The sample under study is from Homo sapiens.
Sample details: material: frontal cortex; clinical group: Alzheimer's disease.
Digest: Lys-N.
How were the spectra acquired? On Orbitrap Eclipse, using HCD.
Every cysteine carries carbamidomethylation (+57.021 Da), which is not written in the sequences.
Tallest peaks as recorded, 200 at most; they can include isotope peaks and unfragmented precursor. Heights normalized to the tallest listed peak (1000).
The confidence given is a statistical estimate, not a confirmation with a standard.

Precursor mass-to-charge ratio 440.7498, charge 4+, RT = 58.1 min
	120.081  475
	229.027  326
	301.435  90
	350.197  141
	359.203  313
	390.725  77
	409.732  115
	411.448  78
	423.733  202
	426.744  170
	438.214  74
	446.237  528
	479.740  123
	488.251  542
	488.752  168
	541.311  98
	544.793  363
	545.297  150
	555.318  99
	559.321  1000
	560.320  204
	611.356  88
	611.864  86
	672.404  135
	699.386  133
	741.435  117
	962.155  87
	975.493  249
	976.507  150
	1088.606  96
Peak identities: 120.08 Imm-F, 350.20 b7++, 359.20 y3, 423.73 b8++, 446.24 y4, 479.74 b9-NH3++, 488.25 b9++, 488.75 b9++ isotope, 541.31 y5-H2O, 544.79 b10++, 545.30 b10++ isotope, 559.32 y5, 560.32 y5 isotope, 672.40 y6, 699.39 b7, 975.49 b9, 1088.61 b10
Best candidate: KRASGQAFELILSPRS 90%
Modified residues: none | Theoretical neutral mass: 1758.9741 Da | Mass error: -2.3 ppm | Bond coverage: 7 of 15 | Order not shown by the fragments: K1-A7, P14-S16